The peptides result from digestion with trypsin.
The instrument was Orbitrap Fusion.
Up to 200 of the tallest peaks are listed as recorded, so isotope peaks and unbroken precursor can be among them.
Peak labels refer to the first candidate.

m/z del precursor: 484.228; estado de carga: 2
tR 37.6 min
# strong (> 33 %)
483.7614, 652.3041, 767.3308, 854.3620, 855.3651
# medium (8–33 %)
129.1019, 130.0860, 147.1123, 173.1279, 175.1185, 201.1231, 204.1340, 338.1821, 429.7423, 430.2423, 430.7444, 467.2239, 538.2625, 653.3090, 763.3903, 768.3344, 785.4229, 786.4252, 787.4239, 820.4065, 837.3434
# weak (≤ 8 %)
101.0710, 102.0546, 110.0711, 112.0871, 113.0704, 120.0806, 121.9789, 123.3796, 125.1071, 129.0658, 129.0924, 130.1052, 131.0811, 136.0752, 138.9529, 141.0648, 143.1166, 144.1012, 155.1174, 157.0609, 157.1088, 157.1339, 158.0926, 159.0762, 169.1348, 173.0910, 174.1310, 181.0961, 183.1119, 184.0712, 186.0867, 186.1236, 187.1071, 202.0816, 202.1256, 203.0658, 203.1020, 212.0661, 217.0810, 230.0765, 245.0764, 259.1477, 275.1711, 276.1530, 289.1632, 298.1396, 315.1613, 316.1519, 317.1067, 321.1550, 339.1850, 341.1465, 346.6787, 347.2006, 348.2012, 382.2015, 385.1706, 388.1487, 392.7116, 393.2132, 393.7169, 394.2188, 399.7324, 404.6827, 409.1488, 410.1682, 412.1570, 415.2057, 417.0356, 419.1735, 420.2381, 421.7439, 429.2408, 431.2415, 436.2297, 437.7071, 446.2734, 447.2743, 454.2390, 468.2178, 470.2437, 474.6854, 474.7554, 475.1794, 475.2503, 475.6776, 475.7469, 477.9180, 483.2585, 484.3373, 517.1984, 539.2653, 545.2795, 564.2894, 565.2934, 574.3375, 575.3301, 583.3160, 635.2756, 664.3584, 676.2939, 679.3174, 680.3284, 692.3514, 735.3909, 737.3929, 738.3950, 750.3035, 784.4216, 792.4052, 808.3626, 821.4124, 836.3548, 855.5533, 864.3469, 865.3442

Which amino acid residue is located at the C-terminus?
R, that is, arginine.

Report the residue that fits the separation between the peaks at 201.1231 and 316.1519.
The gap comes to 115.0288. The residue that fits is aspartate (D), residue mass 115.0269.

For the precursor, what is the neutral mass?
With 1.00728 as the proton mass, (m/z − 1.00728) × 2 = 966.441 Da.

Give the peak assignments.
| m/z | ion |
|---|---|
| 175.1185 | y1 |
| 338.1821 | y2 |
| 467.2239 | y3 |
| 538.2625 | y4 |
| 652.3041 | y5 |
| 767.3308 | y6 |
| 854.3620 | y7 |
| 201.1231 | b2 |
| 316.1519 | b3 |
| 157.1088 | y1-H2O |
| 158.0926 | y1-NH3 |
| 321.1550 | y2-NH3 |
| 635.2756 | y5-NH3 |
| 750.3035 | y6-NH3 |
| 836.3548 | y7-H2O |
| 837.3434 | y7-NH3 |
| 419.1735 | y7-NH3²⁺ |
| 183.1119 | b2-H2O |
| 298.1396 | b3-H2O |
| 173.1279 | a2 |
| 186.0867 | int. NA |
| 202.0816 | int. DN-CO |
| 203.0658 | int. SD |
| 230.0765 | int. DN |
| 317.1067 | int. SDN |
| 388.1487 | int. SDNA |
| 102.0546 | imm. E |
| 112.0871 | imm. R-NH3 |
| 136.0752 | imm. Y |
| 174.1310 | a2 M+1 |
| 202.1256 | b2 M+1 |
| 339.1850 | y2 M+1 |
| 539.2653 | y4 M+1 |
| 653.3090 | y5 M+1 |
| 768.3344 | y6 M+1 |
| 855.3651 | y7 M+1 |

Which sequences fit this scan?
ISDNAEYR
P(correct): 99%
Other possibilities: -

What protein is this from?
S1 motif domain-containing protein (ABID13_002227, A0ABV2FX41, Enterocloster citroniae), residues 168 to 175 (other genes whose proteins hold it: 2).

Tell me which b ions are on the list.
b2 and b3.